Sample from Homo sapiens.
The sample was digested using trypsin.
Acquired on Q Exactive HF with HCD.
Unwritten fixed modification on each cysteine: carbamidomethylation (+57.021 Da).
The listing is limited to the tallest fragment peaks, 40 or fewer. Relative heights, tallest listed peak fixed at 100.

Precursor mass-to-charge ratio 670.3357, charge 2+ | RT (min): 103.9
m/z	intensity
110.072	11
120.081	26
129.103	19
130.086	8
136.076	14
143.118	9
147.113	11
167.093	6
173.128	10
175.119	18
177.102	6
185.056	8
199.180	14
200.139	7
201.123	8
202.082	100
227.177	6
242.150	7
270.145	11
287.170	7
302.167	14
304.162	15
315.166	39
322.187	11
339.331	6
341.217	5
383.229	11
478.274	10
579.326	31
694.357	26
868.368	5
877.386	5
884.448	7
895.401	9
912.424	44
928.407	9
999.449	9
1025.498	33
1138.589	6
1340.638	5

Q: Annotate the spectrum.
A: 175.119 is y1 +R; 322.187 is y2 +F; 478.274 is y4 +GV; 579.326 is y5 +T; 694.357 is y6 +D; 912.424 is y7 +W(+31.99); 1025.498 is y8 +L; 1138.589 is y9 +L; 202.082 is b2 +SN; 315.166 is b3 +L; 895.401 is y7-NH3; 185.056 is b2-NH3; 287.170 is a3; 199.180 is internal LL-CO; 227.177 is internal LL; 341.217 is internal NLL; 120.081 is imm F

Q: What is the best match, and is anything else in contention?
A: SNLLW(+31.99)DTGVFR (90%)

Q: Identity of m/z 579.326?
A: m/z 579.326 is due to y5, that is, the last 5 residues (TGVFR), charge 1+.

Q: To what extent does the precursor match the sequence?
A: Referenced to the computed m/z of 670.3357, the error is 0.0 ppm.